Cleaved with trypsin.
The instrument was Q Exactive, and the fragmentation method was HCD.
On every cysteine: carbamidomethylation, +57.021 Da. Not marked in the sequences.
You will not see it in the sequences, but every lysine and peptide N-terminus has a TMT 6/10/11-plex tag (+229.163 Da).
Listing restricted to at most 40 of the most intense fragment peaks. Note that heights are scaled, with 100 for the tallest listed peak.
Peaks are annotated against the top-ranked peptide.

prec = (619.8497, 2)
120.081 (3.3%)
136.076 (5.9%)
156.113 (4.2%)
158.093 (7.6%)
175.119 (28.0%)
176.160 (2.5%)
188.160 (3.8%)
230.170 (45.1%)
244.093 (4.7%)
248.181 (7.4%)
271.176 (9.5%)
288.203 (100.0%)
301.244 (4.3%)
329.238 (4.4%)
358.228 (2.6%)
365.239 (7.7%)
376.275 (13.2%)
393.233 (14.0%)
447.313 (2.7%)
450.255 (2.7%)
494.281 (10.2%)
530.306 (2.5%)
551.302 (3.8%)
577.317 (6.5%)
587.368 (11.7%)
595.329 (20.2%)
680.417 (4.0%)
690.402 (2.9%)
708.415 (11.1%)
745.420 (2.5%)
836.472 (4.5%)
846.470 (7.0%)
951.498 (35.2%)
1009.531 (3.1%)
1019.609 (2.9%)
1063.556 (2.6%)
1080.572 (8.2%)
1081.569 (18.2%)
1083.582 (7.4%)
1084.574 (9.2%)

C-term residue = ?
The residue is arginine (R).

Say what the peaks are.
Imm-Y = 136.076, y1-NH3 = 158.093, y1 = 175.119, whole tag = 230.170, internal-QD = 244.093, y2-NH3 = 271.176, y2 = 288.203, a1 = 365.239, b1 = 393.233, b2 = 494.281, b3-H2O = 577.317, b3 = 595.329, a4 = 680.417, b4-H2O = 690.402, b4 = 708.415, y6 = 745.420, b5 = 836.472, y7 = 846.470, b6 = 951.498

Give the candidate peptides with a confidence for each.
YTTIQDLR - 0.99

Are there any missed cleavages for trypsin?
None present.